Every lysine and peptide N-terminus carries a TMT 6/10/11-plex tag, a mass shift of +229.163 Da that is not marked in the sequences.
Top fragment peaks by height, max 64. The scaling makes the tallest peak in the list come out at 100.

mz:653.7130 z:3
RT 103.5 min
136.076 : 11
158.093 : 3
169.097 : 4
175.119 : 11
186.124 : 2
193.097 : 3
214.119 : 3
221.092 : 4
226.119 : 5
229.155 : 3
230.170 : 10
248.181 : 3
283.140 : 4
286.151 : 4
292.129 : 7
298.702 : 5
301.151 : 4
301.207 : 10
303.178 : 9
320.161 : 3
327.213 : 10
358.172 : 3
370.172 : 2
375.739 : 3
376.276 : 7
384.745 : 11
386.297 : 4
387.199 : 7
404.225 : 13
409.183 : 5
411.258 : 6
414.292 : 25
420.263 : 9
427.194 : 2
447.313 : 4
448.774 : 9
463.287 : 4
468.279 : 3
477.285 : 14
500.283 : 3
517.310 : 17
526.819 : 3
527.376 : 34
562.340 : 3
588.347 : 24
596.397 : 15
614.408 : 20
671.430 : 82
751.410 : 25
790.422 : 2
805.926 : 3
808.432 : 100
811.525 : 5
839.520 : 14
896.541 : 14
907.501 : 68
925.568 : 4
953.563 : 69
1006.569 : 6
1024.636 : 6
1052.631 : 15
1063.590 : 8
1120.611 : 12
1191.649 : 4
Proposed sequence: AILSGPAGGVVGYALTGAR
Posterior probability: 0.99
Lower-ranked matches: none
Calculated mass: 1958.1152 Da; Intensity explained: 85%
Peak identities:
136.076,imm(Y)
158.093,y1-NH3
169.097,internal PA
175.119,y1
193.097,internal GY-CO
214.119,internal GGV
221.092,internal GY
226.119,internal GPA
230.170,tag ion
283.140,internal GPAG
286.151,y3-NH3
292.129,internal GYA
301.207,b1
303.178,y3
320.161,internal VGY
386.297,a2
387.199,y4-NH3
404.225,y4
414.292,b2
500.283,y5-NH3
517.310,y5
527.376,b3
588.347,y6
596.397,b4-H2O
614.408,b4
671.430,b5
751.410,y7
790.422,y8-H2O
808.432,y8
811.525,a7
839.520,b7
896.541,b8
907.501,y9
925.568,a9
953.563,b9
1006.569,y10
1024.636,a10
1052.631,b10
1063.590,y11
1120.611,y12
1191.649,y13

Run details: Derived from Drosophila melanogaster. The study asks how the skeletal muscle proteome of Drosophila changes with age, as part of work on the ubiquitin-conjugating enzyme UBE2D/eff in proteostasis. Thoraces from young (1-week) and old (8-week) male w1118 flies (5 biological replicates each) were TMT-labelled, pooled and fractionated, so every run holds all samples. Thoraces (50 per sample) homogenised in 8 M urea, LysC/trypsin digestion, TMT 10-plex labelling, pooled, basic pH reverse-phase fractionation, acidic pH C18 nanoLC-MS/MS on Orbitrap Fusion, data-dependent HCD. Conditions of this sample: run type: fraction series; strain: w1118; material: thorax (skeletal muscle), male; mixed conditions: age 1 week and 8 weeks; fraction: 15. The protein sample was treated with trypsin for digestion. Instrument: Orbitrap Fusion, HCD.